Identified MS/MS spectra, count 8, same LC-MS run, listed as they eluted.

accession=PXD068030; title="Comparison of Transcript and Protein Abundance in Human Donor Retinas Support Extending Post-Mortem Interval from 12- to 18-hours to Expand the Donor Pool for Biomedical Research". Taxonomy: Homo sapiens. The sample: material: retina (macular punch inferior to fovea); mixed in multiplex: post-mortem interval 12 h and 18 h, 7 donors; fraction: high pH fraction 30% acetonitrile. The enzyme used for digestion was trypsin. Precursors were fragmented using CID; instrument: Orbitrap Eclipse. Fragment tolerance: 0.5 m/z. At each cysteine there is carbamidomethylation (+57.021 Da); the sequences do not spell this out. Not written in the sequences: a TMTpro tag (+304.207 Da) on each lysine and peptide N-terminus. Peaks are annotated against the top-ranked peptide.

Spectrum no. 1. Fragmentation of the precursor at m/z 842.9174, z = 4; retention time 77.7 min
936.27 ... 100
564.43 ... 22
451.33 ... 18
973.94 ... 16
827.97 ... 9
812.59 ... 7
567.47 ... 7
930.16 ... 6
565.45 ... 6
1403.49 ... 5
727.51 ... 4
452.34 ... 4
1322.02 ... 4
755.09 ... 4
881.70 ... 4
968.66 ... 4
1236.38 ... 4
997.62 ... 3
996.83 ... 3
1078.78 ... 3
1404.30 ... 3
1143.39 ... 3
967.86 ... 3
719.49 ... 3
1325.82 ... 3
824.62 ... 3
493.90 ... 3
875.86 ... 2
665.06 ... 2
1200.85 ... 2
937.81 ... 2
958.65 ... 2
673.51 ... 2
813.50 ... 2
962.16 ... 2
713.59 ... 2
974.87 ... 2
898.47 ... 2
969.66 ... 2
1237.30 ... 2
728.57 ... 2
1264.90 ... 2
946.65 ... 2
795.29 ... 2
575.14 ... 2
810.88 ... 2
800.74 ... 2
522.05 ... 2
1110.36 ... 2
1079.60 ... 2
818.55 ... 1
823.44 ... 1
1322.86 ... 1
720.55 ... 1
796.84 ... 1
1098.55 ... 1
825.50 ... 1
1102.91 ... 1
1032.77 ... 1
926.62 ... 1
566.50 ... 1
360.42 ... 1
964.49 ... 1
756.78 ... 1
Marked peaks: y1 (451.33), y1+i (452.34), b6(2+) (493.90), y2 (564.43), y2+i (565.45), b7(2+) (567.47), b9(2+) (673.51), y3 (727.51), y3+i (728.57), b10(2+) (755.09), b11(2+) (812.59), a6 (958.65), b6-H2O (968.66), b16(2+) (1078.78), b17(2+) (1143.39), b18(2+) (1200.85), b19(2+) (1236.38), b22(2+) (1403.49)
Assignment: AHLSICFPDYDGPNTYEDAGNYIK, 99%
Calculated mass: 3367.6316 Da | Precursor mass error: +2.6 ppm | Share of listed intensity explained: 32% | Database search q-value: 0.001 | Protein match: Guanine nucleotide-binding protein G(t) subunit alpha-1 (GNAT1, P11488) | Residues: 277-300 | Species: Homo sapiens | Order taken from the database: A1-C6, P8-D9, G12-Y16, G20-N21

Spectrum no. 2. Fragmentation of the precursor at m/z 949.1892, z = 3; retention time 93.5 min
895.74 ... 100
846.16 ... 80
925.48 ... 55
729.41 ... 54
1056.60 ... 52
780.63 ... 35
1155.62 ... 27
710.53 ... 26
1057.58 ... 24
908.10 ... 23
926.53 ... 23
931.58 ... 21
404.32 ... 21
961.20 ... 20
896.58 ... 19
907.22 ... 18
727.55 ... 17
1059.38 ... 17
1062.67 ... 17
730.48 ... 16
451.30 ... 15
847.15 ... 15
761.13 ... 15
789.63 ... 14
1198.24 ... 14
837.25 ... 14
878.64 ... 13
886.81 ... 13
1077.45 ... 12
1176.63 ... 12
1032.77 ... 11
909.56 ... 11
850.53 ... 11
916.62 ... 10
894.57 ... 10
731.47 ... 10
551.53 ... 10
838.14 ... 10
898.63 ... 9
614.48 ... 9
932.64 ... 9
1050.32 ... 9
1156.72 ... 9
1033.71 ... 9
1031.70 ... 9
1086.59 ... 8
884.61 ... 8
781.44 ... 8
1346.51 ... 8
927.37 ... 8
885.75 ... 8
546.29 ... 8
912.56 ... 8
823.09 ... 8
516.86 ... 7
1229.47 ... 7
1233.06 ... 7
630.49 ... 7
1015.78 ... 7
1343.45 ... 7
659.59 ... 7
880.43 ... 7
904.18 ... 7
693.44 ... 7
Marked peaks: y6 (729.41), y6+i (730.48), b11(2+) (761.13), b12-H2O(2+) (780.63), b12(2+) (789.63), b13(2+) (846.16), a5 (850.53), b5 (878.64), b14(2+) (895.74), y8 (925.48), y8+i (926.53), b15(2+) (961.20), b17-H2O(2+) (1050.32), y9 (1056.60), y9+i (1057.58), b17(2+) (1059.38), b7 (1062.67), y10 (1155.62), y10+i (1156.72), b8 (1176.63)
Assignment: LVTIM(+15.99)LANNETGIVMPVPEISQR, 90%
Calculated mass: 2844.5414 Da | Precursor mass error: +1.5 ppm | Share of listed intensity explained: 55% | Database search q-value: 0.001 | Protein match: Selenocysteine lyase (SCLY, Q96I15) | Residues: 190-212 | Species: Homo sapiens | Order taken from the database: L1-M5, L6-A7, N9-T11, P16-V17, P18-R23

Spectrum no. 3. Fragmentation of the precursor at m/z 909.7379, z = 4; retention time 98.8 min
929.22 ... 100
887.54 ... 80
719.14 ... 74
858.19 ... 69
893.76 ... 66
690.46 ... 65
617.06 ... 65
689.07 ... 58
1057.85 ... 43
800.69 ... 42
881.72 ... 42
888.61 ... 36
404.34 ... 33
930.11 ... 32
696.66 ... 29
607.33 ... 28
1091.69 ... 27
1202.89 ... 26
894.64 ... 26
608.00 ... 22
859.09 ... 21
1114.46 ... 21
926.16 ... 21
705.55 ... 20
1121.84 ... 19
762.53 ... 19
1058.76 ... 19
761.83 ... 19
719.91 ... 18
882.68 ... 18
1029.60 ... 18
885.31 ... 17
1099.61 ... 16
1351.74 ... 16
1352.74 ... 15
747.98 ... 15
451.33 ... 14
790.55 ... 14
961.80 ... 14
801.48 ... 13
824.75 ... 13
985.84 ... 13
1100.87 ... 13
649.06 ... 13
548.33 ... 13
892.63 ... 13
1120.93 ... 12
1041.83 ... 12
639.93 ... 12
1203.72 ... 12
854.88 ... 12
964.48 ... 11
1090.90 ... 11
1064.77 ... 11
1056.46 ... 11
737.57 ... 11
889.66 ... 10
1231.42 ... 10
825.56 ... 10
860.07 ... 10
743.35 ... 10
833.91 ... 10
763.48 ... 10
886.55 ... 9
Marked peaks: b1 (404.34), y1 (451.33), y8(2+) (617.06), y9(2+) (690.46), y17(3+) or b10(2+) (705.55), y10(2+) (719.14), y18(3+) (743.35), y11(2+) (800.69), y12(2+) (858.19), b14-H2O(2+) (881.72), b5 (887.54), b5+i (888.61), y13(2+) (893.76), b15(2+) (926.16), y14(2+) (929.22), b16(2+) (961.80), y15(2+) (985.84), y17(2+) (1057.85), b18-H2O(2+) (1091.69), b18(2+) (1100.87), y18(2+) (1114.46), b20(2+) (1202.89)
Assignment: VPEEQPPNTLIGSLAADYGFPDVGHLYK, 90%
Calculated mass: 3634.9168 Da | Precursor mass error: +1.6 ppm | Share of listed intensity explained: 57% | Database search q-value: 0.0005 | Protein match: Protocadherin-1 (PCDH1, Q08174) | Residues: 64-91 | Species: Homo sapiens | Order taken from the database: P2-Q5, P6-L10, G12-S13, P21-Y27

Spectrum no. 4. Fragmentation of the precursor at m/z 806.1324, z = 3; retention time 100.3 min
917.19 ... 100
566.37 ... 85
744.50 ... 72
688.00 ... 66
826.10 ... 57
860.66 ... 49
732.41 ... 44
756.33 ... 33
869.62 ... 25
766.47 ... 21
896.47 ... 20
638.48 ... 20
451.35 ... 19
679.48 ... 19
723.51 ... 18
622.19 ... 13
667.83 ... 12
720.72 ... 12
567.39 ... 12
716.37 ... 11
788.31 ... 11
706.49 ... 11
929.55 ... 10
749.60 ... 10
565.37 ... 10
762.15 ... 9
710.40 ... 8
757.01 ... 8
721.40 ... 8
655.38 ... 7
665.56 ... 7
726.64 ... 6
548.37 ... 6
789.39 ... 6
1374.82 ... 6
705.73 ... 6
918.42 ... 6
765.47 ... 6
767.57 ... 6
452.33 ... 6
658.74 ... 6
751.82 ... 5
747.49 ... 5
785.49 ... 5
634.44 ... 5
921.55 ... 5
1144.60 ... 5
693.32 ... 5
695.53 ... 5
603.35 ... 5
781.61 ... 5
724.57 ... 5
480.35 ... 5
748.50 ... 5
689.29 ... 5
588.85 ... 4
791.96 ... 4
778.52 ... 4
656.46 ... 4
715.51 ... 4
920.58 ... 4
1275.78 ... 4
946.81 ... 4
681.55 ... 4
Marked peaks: y1 (451.35), y1+i (452.33), y2-H2O (548.37), y2 (566.37), y2+i (567.39), b8(2+) (588.85), b9(2+) (638.48), y3 (679.48), b10(2+) (688.00), b11(2+) (744.50), y4 (766.47), y4+i (767.57), y11(2+) (785.49), b12(2+) (826.10), b13-H2O(2+) (860.66), b13(2+) (869.62), b14-H2O(2+) (917.19), y5 (929.55), b9 (1275.78), b10 (1374.82)
Assignment: ISVDQITDVVLYSLDK, 99%
Calculated mass: 2415.3758 Da | Precursor mass error: -0.2 ppm | Share of listed intensity explained: 61% | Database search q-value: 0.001 | Protein match: Arrestin-C (ARR3, P36575) | Residues: 230-245 | Species: Homo sapiens | Order taken from the database: I1-Q5, I6-D8

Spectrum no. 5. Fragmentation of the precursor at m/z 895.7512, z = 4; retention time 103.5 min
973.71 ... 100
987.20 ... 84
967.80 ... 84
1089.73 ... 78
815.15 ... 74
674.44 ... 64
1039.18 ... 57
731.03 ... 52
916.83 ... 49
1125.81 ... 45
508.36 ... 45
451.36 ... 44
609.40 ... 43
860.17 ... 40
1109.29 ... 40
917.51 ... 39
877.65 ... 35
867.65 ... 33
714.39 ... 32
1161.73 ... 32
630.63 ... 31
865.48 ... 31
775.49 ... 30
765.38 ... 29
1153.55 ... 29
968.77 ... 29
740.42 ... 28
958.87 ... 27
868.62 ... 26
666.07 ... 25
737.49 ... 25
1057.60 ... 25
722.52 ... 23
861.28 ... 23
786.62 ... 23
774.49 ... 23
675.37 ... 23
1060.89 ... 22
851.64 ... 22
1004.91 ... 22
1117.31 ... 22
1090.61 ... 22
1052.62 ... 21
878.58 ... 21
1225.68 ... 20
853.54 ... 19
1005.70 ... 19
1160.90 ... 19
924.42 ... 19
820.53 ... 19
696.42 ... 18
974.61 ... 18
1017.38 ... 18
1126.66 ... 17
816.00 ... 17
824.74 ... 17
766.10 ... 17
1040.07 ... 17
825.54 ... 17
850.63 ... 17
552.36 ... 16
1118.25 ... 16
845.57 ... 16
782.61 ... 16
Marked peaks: y1 (451.36), y2 (552.36), y9(2+) (630.63), y10(2+) (666.07), y4 (737.49), y12(2+) or b5-H2O (786.62), y13(2+) (860.17), y5 (865.48), b14(2+) (867.65), y14(2+) (924.42), y15(2+) (967.80), y16(2+) (1017.38), y17(2+) (1060.89), y18(2+) (1117.31), b18(2+) (1125.81)
Assignment: AVELSEEADVLSVSQFQLAPAILQGQTK, 99%
Calculated mass: 3578.9693 Da | Precursor mass error: +1.8 ppm | Share of listed intensity explained: 24% | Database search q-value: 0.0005 | Protein match: CDK5 regulatory subunit-associated protein 3 (CDK5RAP3, Q96JB5) | Residues: 368-395 | Species: Homo sapiens | Order taken from the database: A1-V10, F16-L18, P20-L23, G25-Q26

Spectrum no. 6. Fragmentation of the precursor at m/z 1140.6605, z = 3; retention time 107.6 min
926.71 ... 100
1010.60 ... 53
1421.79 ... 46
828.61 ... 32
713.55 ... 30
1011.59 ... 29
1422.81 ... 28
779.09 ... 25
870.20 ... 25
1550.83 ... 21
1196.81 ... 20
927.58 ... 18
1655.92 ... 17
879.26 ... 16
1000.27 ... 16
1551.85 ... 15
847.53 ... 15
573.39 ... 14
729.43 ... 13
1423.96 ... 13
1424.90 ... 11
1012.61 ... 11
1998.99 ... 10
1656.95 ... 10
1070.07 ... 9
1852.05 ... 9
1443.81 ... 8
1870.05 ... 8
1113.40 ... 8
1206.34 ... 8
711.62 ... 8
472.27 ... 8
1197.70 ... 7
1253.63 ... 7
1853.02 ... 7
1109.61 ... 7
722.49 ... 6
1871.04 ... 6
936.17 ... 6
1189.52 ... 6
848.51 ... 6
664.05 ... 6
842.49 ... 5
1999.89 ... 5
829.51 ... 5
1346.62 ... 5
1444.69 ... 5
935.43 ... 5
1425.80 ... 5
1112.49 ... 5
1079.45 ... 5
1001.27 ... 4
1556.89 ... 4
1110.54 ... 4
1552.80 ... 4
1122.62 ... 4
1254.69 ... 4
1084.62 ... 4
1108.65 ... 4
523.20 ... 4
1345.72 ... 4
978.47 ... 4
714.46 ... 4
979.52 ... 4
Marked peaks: y4 (472.27), y5 (573.39), y15(2+) (711.62), y7 (729.43), b13(2+) (779.09), b14(2+) (828.61), y8 (842.49), b6 (847.53), b6+i (848.51), b15(2+) (879.26), b16-H2O(2+) (926.71), b17(2+) (1000.27), y10 (1010.60), y10+i (1011.59), b19(2+) (1084.62), y23-H2O(2+) (1108.65), y11 (1109.61), y11+i (1110.54), y12 or b22-H2O(2+) (1196.81), y13 (1253.63), y13+i (1254.69), y15 (1421.79), y15+i (1422.81), b12 (1443.81), b12+i (1444.69), y16 (1550.83), y16+i (1551.85), b13 (1556.89), b14 (1655.92), b14+i (1656.95), b16-H2O (1852.05), b16-H2O+i (1853.02), b16 (1870.05), b16+i (1871.04)
Assignment: VLGSSVPLEASVLVTIEPAGSVPALGVTPTVR, 90%
Calculated mass: 3418.9612 Da | Precursor mass error: -0.4 ppm | Share of listed intensity explained: 70% | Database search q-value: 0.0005 | Protein match: Basement membrane-specific heparan sulfate proteoglycan core protein (HSPG2, P98160) | Residues: 2409-2440 | Species: Homo sapiens | Order taken from the database: V1-V6, P7-V12, P18-A19, G20-S21, P23-A24, G26-V27, P29-R32

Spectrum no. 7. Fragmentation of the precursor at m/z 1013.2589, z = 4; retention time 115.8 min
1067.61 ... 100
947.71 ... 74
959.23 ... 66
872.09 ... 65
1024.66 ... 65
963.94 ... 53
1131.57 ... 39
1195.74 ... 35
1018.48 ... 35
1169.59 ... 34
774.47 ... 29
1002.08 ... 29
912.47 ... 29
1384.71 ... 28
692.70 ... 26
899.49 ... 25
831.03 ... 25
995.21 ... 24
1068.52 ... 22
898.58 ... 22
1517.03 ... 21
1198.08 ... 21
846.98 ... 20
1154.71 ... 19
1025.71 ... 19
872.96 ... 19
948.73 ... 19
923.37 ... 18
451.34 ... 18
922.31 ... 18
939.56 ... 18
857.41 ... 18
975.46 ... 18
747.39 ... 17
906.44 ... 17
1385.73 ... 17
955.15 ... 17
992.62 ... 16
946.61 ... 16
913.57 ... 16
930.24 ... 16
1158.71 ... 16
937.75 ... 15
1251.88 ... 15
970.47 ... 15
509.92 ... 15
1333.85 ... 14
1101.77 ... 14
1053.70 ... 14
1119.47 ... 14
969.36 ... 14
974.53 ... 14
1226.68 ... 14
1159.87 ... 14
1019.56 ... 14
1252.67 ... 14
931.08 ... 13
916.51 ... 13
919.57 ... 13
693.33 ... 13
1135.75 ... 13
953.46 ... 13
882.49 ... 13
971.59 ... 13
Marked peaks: b4 (747.39), y14(2+) (872.09), y7 (922.31), b6 (947.71), b6+i (948.73), y15(2+) (953.46), b15(2+) (959.23), y16(2+) (1002.08), b7 (1018.48), b7+i (1019.56), b16(2+) (1024.66), y17(2+) (1067.61), y18(2+) (1131.57), b18(2+) (1154.71), y19(2+) (1195.74), y21(2+) (1333.85), b11 (1384.71), b11+i (1385.73), y25(2+) (1517.03)
Assignment: SQVQAEAPVGIYLQQMPYPCFVDDSFM(+15.99)IILNR, 90%
Calculated mass: 4049.0062 Da | Precursor mass error: +0.1 ppm | Share of listed intensity explained: 45% | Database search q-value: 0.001 | Protein match: Retinal-specific phospholipid-transporting ATPase ABCA4 (ABCA4, P78363) | Residues: 622-653 | Species: Homo sapiens | Order taken from the database: S1-Q4, A5-E6, P8-I11, Y12-L13, P19-S25, F26-R32

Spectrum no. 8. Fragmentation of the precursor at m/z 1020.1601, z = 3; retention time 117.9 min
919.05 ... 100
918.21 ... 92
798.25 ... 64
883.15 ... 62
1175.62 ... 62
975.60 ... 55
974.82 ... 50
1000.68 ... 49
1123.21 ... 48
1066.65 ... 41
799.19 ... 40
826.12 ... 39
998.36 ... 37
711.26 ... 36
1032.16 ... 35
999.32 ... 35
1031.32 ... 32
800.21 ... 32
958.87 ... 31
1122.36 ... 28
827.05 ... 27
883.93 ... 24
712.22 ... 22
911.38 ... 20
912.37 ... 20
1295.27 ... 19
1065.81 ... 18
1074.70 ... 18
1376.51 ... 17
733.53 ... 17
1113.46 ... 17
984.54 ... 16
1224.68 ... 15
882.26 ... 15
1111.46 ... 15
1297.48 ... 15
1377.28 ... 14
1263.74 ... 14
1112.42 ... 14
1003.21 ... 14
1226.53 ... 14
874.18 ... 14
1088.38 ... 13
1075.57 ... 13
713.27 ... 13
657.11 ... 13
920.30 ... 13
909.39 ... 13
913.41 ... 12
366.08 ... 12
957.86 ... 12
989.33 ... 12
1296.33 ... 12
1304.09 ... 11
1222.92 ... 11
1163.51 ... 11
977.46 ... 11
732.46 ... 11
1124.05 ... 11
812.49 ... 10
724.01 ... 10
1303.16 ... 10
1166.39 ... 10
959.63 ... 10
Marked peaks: y5 (711.26), y5+i (712.22), b5 (732.46), y6 (798.25), y6+i (799.19), b12(2+) (826.12), y7 (911.38), b14(2+) (918.21), b15(2+) (974.82), y8 (998.36), b16(2+) (1031.32), b17(2+) (1074.70), y9 (1111.46), y10 (1224.68)
Assignment: LAAATEQDMNDWLALLSLSCCESR, 90%
Calculated mass: 3057.4530 Da | Precursor mass error: +1.8 ppm | Share of listed intensity explained: 31% | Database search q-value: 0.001 | Protein match: Tectonin beta-propeller repeat-containing protein 1 (TECPR1, Q7Z6L1) | Residues: 697-720 | Species: Homo sapiens | Order taken from the database: L1-T5, E6-W12, L13-A14, C20-R24